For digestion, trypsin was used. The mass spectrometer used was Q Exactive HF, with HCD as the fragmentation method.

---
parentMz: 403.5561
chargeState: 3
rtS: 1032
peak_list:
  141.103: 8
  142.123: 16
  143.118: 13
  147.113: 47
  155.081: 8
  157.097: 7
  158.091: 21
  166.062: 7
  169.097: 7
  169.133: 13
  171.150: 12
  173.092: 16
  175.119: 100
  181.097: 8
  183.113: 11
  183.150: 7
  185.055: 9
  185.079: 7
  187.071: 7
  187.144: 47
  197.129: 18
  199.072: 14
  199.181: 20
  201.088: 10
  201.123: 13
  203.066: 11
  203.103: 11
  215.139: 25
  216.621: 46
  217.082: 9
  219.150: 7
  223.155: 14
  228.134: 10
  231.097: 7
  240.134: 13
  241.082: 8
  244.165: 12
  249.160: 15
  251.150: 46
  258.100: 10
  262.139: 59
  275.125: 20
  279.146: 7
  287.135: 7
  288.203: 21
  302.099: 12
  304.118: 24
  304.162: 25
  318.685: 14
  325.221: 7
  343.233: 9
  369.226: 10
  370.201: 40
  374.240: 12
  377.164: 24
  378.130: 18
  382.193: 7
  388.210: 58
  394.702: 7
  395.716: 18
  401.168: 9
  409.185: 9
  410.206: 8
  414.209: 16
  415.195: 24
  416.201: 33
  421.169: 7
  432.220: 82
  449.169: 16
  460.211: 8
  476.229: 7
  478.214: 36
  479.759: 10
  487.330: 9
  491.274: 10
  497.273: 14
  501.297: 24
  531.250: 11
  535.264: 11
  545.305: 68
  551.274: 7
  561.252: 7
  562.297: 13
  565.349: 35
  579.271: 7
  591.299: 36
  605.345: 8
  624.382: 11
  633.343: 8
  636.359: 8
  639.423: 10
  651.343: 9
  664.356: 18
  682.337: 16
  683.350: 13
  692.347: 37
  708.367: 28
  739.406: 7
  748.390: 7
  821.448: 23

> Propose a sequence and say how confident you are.
LHHLYIQER [firm, 99%]

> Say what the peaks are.
158.091 [y1-NH3] | 175.119 [y1] | 223.155 [a2] | 251.150 [b2] | 287.135 [y2-NH3] | 304.162 [y2] | 370.201 [b3-H2O] | 388.210 [b3] | 414.209 [y3-H2O] | 415.195 [y3-NH3] | 432.220 [y3] | 479.759 [y7++] | 501.297 [b4] | 545.305 [y4] | 551.274 [HHLY internal] | 636.359 [a5] | 664.356 [b5] | 708.367 [y5] | 821.448 [y6]

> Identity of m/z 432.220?
m/z 432.220 = y3; the last 3 residues (QER), charge 1+.

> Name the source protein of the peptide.
Calpain-6 (CAPN6, E1BJ18), residues 436 to 444.

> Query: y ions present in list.
y1, y2, y3, y4, y5, y6 and y7.

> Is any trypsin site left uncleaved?
None.